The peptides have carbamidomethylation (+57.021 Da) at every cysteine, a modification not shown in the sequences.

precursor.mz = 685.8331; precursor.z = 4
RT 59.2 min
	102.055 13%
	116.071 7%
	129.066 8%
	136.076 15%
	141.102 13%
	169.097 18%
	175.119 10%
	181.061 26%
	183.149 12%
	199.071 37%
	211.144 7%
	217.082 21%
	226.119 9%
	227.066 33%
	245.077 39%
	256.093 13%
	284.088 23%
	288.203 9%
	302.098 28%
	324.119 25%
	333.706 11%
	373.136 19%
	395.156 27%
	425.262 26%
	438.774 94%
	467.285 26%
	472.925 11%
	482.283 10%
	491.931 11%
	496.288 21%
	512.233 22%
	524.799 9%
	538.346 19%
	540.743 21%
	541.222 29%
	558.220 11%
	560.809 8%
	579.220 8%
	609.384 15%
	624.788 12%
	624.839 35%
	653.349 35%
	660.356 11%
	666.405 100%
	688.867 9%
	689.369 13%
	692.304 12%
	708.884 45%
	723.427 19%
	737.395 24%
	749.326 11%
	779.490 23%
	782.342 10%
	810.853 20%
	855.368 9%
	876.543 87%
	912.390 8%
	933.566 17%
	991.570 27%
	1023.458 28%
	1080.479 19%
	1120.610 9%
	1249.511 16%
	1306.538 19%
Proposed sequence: EDPAYLHYYDPAGAEDPLGAIHLRG
How sure: 0.90
Mods: none
Monoisotopic mass: 2739.2929 Da
Organism: Homo sapiens
Measured neutral mass: 2739.303 Da
Peak annotations:
  102.055 a1
  136.076 immonium Y
  217.082 a2
  226.119 int. PAG
  227.066 b2-H2O
  245.077 b2
  324.119 b3-H2O
  333.706 y6++
  373.136 int. GAED
  395.156 b4-H2O
  467.285 y9++
  482.283 y4
  491.931 y15+++
  524.799 y10++
  541.222 int. PAGAED
  558.220 b5-H2O
  579.220 int. HYYD
  624.839 y12++
  653.349 y13++
  666.405 y6
  688.867 y14++
  689.369 y14++ 13C
  723.427 y7
  737.395 y15++
  782.342 b14++
  933.566 y9
  1249.511 b10-H2O

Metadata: Sample origin: Homo sapiens. The sample: clinical group: histologically normal; time: adult; material: platelets; extract: SDS-PAGE gel protein fractionation; method: gel fractionation, LTQ Orbitrap Velos; fraction: 23. The technique used to fragment the peptides was HCD.